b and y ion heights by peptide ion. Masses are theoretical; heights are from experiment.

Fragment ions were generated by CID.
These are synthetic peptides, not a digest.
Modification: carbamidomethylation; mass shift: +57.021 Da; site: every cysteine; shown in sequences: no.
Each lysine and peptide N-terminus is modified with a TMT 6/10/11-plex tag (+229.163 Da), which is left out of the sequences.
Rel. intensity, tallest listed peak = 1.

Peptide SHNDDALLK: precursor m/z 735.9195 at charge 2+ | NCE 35
317.202 / 0.080 "b1"
376.276 / 0.460 "y1"
435.201 / 0.040 "b6 2+"
454.261 / 0.110 "b2"
489.360 / 0.260 "y2"
491.743 / 0.020 "b7 2+"
548.285 / 0.030 "b8 2+"
568.304 / 0.130 "b3"
577.822 / 0.100 "y8 2+"
602.444 / 0.150 "y3"
673.481 / 1.000 "y4"
683.331 / 0.800 "b4"
788.508 / 0.600 "y5"
798.358 / 0.780 "b5"
869.395 / 0.140 "b6"
903.535 / 0.120 "y6"
982.479 / 0.200 "b7"
1017.578 / 0.150 "y7"
1095.563 / 0.290 "b8"
1154.637 / 0.110 "y8"

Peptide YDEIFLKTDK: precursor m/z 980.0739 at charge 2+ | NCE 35
376.276 / 0.490 "y1"
393.234 / 0.050 "b1"
491.303 / 0.050 "y2"
508.260 / 0.380 "b2"
531.850 / 0.020 "y5 2+"
592.350 / 0.140 "y3"
605.384 / 0.050 "y6 2+"
637.303 / 0.320 "b3"
661.926 / 0.110 "y7 2+"
684.402 / 0.080 "b7 2+"
726.447 / 0.460 "y8 2+"
734.926 / 0.030 "b8 2+"
750.387 / 0.210 "b4"
783.961 / 0.100 "y9 2+"
792.440 / 1.000 "b9 2+"
897.456 / 0.230 "b5"
949.608 / 0.290 "y4"
1010.540 / 0.150 "b6"
1062.692 / 0.170 "y5"
1209.761 / 0.310 "y6"
1322.845 / 0.140 "y7"
1367.797 / 0.140 "b7"
1451.887 / 0.220 "y8"
1468.845 / 0.030 "b8"
1566.914 / 0.080 "y9"
1583.872 / 0.580 "b9"

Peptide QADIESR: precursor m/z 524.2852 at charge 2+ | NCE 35
175.119 / 0.070 "y1"
262.151 / 0.780 "y2"
345.674 / 0.010 "y6 2+"
358.229 / 0.090 "b1"
391.194 / 0.010 "y3"
429.266 / 0.060 "b2"
504.278 / 0.790 "y4"
544.293 / 0.910 "b3"
619.305 / 0.030 "y5"
657.377 / 0.150 "b4"
690.342 / 0.090 "y6"
786.419 / 1.000 "b5"
873.452 / 0.100 "b6"

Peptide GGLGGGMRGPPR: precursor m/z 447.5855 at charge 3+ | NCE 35
175.119 / 0.150 "y1"
185.116 / 0.020 "y3 2+"
213.627 / 0.020 "y4 2+"
272.172 / 0.090 "y2"
287.192 / 0.010 "b1"
291.677 / 0.040 "y5 2+"
344.213 / 0.160 "b2"
357.197 / 0.040 "y6 2+"
369.224 / 0.230 "y3"
385.708 / 0.060 "y7 2+"
414.219 / 0.060 "y8 2+"
426.246 / 0.900 "y4"
442.730 / 0.040 "y9 2+"
457.297 / 0.210 "b3"
458.255 / 0.350 "b8 2+"
486.766 / 1.000 "b9 2+"
499.272 / 0.030 "y10 2+"
514.319 / 0.280 "b4"
527.782 / 0.090 "y11 2+"
535.292 / 0.390 "b10 2+"
571.340 / 0.210 "b5"
582.347 / 0.020 "y5"
583.819 / 0.650 "b11 2+"
628.362 / 0.470 "b6"
759.402 / 0.130 "b7"

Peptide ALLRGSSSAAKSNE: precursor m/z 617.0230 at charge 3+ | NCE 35
301.207 / 0.055 "b1"
342.242 / 0.088 "b4 2+"
349.135 / 0.022 "y3"
370.753 / 0.011 "b5 2+"
414.291 / 0.110 "b2"
457.785 / 0.044 "b7 2+"
501.301 / 0.154 "b8 2+"
527.375 / 0.132 "b3"
536.819 / 0.066 "b9 2+"
572.338 / 0.066 "b10 2+"
661.847 / 0.011 "y11 2+"
706.393 / 0.121 "y4"
718.389 / 0.033 "y12 2+"
750.967 / 0.066 "b11 2+"
774.931 / 0.154 "y13 2+"
777.430 / 0.165 "y5"
794.483 / 0.011 "b12 2+"
827.530 / 0.011 "b6"
848.468 / 1.000 "y6"
851.504 / 0.044 "b13 2+"
935.500 / 0.066 "y7"
1022.532 / 0.022 "y8"
1072.631 / 0.022 "b9"
1109.564 / 0.022 "y9"
1143.668 / 0.022 "b10"
1166.585 / 0.044 "y10"

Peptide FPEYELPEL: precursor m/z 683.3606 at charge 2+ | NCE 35
358.197 / 0.640 "y3"
377.239 / 0.020 "b1"
471.281 / 0.080 "y4"
600.324 / 0.030 "y5"
603.334 / 0.040 "b3"
766.397 / 0.030 "b4"
895.440 / 0.080 "b5"
989.483 / 0.010 "y8"
1008.524 / 1.000 "b6"
1234.619 / 0.010 "b8"